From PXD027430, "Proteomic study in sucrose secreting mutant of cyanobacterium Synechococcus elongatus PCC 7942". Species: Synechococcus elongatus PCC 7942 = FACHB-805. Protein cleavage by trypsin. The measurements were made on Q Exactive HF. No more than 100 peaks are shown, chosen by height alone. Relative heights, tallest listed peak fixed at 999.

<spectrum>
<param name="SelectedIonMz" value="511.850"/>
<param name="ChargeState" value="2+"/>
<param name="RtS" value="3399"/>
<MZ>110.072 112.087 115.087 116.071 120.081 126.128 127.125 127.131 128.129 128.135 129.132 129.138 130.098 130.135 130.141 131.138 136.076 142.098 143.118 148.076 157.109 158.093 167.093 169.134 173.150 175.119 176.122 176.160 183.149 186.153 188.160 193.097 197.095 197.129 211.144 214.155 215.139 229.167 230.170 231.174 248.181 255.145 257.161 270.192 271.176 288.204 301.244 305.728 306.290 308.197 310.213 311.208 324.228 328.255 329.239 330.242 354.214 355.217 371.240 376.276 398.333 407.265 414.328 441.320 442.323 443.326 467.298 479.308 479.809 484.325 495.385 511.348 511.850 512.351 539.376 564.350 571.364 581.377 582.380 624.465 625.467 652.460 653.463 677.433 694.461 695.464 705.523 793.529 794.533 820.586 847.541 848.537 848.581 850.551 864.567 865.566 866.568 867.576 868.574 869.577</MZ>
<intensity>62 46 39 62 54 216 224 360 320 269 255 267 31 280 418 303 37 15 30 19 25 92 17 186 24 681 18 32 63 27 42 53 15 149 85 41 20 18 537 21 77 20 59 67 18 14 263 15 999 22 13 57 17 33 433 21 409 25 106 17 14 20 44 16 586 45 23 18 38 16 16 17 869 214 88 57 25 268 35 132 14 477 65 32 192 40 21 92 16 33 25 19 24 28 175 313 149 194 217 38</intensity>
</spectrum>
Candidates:
#1 [+229.1629]-VLPLPVR, probability 0.99
Modified residues: a TMT 6/10/11-plex tag on the N-terminus
Elemental formula: C46[13C]4H88N11[15N]O10
Share of listed intensity explained: 74%
Cleavages seen: 5 of 6
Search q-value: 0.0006
Stretches of unproven order: P5-V6
Peaks accounted for: 112.087 imm R-NH3, 126.128 reporter ion, 127.125 reporter ion, 127.131 reporter ion, 128.129 reporter ion, 128.135 reporter ion, 129.132 reporter ion, 129.138 reporter ion, 130.135 reporter ion, 130.141 reporter ion, 131.138 reporter ion, 157.109 y1-H2O, 158.093 y1-NH3, 169.134 int. PV-CO, 175.119 y1, 176.122 y1 M+1, 183.149 int. LP-CO, 197.129 int. PV, 211.144 int. LP, 230.170 cleaved tag, 231.174 cleaved tag M+1, 257.161 y2-NH3, 301.244 a1, 308.197 int. PLP, 310.213 int. LPV, 324.228 int. LPL, 329.239 b1, 330.242 b1 M+1, 354.214 y3-NH3, 355.217 y3-NH3 M+1, 371.240 y3, 407.265 int. PLPV, 414.328 a2, 442.323 b2, 443.326 b2 M+1, 467.298 y4-NH3, 484.325 y4, 511.850 precursor++, 512.351 precursor++ M+1, 539.376 b3, 564.350 y5-NH3, 581.377 y5, 582.380 y5 M+1, 624.465 a4, 625.467 a4 M+1, 652.460 b4, 653.463 b4 M+1, 677.433 y6-NH3, 694.461 y6, 695.464 y6 M+1, 820.586 a6, 848.581 b6